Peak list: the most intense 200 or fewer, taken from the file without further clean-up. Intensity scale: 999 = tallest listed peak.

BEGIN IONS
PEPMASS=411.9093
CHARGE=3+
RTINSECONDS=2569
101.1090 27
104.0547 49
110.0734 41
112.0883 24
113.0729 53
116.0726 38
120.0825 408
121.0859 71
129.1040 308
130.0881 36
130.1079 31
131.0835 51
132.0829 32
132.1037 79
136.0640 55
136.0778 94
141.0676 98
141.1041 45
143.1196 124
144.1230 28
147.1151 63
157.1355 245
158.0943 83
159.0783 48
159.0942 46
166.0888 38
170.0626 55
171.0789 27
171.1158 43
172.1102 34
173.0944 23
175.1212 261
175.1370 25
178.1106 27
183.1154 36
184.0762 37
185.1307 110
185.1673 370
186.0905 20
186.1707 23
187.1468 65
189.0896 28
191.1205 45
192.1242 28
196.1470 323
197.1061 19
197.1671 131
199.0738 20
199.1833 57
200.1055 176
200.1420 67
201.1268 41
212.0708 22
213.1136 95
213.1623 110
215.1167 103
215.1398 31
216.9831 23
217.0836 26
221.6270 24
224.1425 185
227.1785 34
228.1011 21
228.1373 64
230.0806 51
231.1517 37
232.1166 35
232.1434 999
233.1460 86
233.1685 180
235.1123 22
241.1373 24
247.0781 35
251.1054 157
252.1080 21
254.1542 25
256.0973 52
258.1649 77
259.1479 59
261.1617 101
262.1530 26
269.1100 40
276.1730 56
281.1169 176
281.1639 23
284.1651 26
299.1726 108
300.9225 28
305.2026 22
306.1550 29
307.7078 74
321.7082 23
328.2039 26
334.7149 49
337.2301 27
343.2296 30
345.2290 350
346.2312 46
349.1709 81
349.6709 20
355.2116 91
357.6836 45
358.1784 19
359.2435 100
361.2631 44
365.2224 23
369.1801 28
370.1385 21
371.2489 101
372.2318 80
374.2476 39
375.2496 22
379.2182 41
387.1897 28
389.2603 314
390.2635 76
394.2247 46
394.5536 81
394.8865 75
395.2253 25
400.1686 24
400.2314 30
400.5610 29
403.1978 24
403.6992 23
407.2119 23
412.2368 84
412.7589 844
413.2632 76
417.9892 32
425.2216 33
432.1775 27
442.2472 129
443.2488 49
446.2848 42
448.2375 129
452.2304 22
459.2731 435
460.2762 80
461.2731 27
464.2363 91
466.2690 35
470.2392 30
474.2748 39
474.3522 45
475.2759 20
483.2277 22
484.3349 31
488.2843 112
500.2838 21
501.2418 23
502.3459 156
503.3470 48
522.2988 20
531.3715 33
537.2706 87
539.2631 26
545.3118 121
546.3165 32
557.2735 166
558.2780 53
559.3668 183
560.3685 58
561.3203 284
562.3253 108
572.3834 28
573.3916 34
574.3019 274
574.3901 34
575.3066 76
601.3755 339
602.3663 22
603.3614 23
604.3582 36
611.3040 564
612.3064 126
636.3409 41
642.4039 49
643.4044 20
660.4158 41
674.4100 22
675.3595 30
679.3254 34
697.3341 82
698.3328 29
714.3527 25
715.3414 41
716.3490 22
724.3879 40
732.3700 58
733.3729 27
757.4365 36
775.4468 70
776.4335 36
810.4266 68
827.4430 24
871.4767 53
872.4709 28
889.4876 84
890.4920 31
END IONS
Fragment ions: y2 (232.1434); y4 (459.2731); immonium F (120.0825); y3 (345.2290); b3 (389.2603); y5 (574.3019); y1 (175.1212); b5 (559.3668); internal FI-CO (233.1685); y5-NH3 (557.2735); b4 (502.3459); y4-NH3 (442.2472); internal LG-CO (143.1196); y2-NH3 (215.1167); b3-H2O (371.2489); internal FI (261.1617); internal GT-H2O (141.0676); y2 M+1 (233.1460); b8 (889.4876); y1-NH3 (158.0943); b3-NH3 (372.2318); y4 M+1 (460.2762); b2-H2O (258.1649); b3 M+1 (390.2635); y5 M+1 (575.3066); immonium F M+1 (121.0859); b7 (775.4468); internal NI-CO (200.1420); internal NI (228.1373); b2-NH3 (259.1479); b5 M+1 (560.3685); y7 (732.3700); internal IL-CO (199.1833); b2 (276.1730); y5-NH3 M+1 (558.2780); b8-H2O (871.4767); internal DN (230.0806); internal GT-CO (131.0835); b6-H2O (642.4039); y4-NH3 M+1 (443.2488); internal GT (159.0783); b4 M+1 (503.3470); y3 M+1 (346.2312); y7-H2O²⁺ (357.6836); a4 (474.3522); a3 (361.2631); internal LG (171.1158); b6 (660.4158); b7-H2O²⁺ (379.2182); y7-NH3 (715.3414); internal FIL (374.2476); b7-H2O (757.4365); internal IL (227.1785); a5 (531.3715); b4-H2O (484.3349); b8 M+1 (890.4920); internal LG-CO M+1 (144.1230); internal LGTD (387.1897); internal TD-CO (189.0896); a1 (101.1090); y7 M+1 (733.3729); y3-NH3 (328.2039); internal TD (217.0836); y4-NH3²⁺ (221.6270); y8-H2O (827.4430); immonium R-NH3 (112.0883); b6-H2O²⁺ (321.7082); y7-NH3 M+1 (716.3490); b6-H2O M+1 (643.4044); internal TD-H2O (199.0738); y7-NH3²⁺ (358.1784)
ID: KFILGTDNIGR, 99%
Modifications: none
Chemical formula: C55H92N16O16
Intensity explained: 43%
Measured neutral mass: 1232.706 Da

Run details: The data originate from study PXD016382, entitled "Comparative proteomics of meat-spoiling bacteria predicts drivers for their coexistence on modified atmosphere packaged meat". Sample conditions: material: bacterial cells; medium: meat simulation medium; time: exponential growth phase. Protease for the digest: trypsin. The instrument in this experiment was Q Exactive HF-X; ions were fragmented by HCD.